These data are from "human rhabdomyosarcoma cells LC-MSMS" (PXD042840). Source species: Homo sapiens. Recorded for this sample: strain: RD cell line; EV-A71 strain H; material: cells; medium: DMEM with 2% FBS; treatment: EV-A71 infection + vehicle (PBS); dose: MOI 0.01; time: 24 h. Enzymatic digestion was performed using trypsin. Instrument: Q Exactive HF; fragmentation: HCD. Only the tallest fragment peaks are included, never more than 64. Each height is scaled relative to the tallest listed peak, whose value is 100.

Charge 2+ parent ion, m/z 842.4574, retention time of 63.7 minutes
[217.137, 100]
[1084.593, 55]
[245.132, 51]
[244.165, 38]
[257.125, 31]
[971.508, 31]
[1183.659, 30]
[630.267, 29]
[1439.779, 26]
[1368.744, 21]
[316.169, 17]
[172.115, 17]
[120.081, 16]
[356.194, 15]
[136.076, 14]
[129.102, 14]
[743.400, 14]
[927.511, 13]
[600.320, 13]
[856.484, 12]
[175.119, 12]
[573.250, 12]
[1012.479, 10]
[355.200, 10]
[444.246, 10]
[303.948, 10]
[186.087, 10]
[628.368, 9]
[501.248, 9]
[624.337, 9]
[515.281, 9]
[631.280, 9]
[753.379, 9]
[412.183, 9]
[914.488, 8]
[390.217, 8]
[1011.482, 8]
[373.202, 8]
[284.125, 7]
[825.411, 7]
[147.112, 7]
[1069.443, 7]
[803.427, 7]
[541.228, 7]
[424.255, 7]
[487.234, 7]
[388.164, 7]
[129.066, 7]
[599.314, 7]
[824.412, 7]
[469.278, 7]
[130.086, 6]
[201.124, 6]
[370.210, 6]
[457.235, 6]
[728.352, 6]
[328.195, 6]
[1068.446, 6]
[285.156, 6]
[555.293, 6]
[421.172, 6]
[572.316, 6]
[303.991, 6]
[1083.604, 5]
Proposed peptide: MIAGQVLDIN[Deamidated]LAAEPK (99%)
Elemental formula: C74H126N18O24S; Calculated monoisotopic mass: 1682.8913 Da; Matched intensity: 63%; Bonds covered: 13 of 15; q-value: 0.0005; Protein match: Heterogeneous nuclear ribonucleoproteins C1/C2 (HNRNPC, P07910); Position in protein: 74-89; Protein's organism: Homo sapiens
Peak identities:
[217.137, 100] a2
[1084.593, 55] y10
[245.132, 51] b2
[244.165, 38] y2
[257.125, 31] internal-AGQ
[971.508, 31] y9
[1183.659, 30] y11
[630.267, 29] n/a
[1439.779, 26] y14
[1368.744, 21] y13
[316.169, 17] b3
[172.115, 17] n/a
[120.081, 16] n/a
[356.194, 15] internal-AGQV
[136.076, 14] n/a
[129.102, 14] y1-H2O
[743.400, 14] y7
[927.511, 13] n/a
[600.320, 13] b6
[856.484, 12] y8
[175.119, 12] n/a
[573.250, 12] n/a
[1012.479, 10] n/a
[355.200, 10] y3-H2O
[444.246, 10] y4
[303.948, 10] n/a
[186.087, 10] internal-GQ
[628.368, 9] y6
[501.248, 9] b5
[624.337, 9] n/a
[515.281, 9] y5
[631.280, 9] n/a
[753.379, 9] n/a
[412.183, 9] n/a
[914.488, 8] n/a
[390.217, 8] n/a
[1011.482, 8] n/a
[373.202, 8] y3
[284.125, 7] n/a
[825.411, 7] n/a
[147.112, 7] y1
[1069.443, 7] n/a
[803.427, 7] n/a
[541.228, 7] n/a
[424.255, 7] n/a
[487.234, 7] n/a
[388.164, 7] n/a
[129.066, 7] internal-AG
[599.314, 7] n/a
[824.412, 7] n/a
[469.278, 7] n/a
[130.086, 6] y1-NH3
[201.124, 6] n/a
[370.210, 6] internal-IAGQ
[457.235, 6] n/a
[728.352, 6] n/a
[328.195, 6] n/a
[1068.446, 6] n/a
[285.156, 6] internal-GQV
[555.293, 6] n/a
[421.172, 6] n/a
[572.316, 6] n/a
[303.991, 6] n/a
[1083.604, 5] n/a